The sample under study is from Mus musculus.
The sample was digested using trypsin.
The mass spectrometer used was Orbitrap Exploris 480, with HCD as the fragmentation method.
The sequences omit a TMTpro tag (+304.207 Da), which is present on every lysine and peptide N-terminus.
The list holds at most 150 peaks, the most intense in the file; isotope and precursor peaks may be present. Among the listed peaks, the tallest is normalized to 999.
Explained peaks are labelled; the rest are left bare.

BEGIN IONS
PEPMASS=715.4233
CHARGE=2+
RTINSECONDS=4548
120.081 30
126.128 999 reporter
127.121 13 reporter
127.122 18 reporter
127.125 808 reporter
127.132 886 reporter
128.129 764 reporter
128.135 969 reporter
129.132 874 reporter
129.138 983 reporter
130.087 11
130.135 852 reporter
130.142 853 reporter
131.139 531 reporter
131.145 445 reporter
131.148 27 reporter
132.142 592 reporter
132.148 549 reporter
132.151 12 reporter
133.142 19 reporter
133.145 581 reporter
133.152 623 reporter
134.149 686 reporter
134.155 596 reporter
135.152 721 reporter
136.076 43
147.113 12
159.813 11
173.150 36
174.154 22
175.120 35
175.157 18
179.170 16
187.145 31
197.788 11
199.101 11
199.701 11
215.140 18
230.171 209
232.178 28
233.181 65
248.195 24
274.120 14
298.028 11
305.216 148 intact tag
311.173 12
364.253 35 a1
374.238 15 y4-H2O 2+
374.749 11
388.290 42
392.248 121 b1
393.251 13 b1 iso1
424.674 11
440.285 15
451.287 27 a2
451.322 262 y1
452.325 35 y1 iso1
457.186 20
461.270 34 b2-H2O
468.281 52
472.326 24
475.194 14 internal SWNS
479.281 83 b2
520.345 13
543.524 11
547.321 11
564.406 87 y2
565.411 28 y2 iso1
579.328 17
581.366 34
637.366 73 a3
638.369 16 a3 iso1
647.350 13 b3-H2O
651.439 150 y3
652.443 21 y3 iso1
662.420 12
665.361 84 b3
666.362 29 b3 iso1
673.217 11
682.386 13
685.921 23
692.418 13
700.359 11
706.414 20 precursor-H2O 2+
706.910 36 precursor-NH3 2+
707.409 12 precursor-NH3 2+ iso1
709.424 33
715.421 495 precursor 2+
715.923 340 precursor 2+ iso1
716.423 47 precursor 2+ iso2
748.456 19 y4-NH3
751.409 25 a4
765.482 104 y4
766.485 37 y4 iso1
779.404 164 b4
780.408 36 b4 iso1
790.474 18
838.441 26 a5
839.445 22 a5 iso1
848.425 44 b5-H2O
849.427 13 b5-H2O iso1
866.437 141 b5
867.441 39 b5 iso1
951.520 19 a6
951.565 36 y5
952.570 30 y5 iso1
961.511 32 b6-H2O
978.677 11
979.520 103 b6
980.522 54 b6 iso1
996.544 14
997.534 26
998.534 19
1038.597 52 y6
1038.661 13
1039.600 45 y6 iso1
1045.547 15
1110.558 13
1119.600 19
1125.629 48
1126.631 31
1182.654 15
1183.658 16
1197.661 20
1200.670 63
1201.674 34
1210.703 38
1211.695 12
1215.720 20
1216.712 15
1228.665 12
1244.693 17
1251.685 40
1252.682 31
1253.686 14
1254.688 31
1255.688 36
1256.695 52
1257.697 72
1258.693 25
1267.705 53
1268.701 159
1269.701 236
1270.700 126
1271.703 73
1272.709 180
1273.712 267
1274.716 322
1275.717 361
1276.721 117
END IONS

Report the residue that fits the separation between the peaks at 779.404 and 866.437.
With a residue mass of 87.032, serine (S) matches the gap of 87.033.

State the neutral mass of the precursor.
(m/z − 1.00728) × 2 = 1428.832 Da.

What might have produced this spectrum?
SSWNSLK
Probability: 99%

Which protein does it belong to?
Voltage-dependent T-type calcium channel subunit alpha (Cacna1i, E9Q7P2), residues 947 to 953.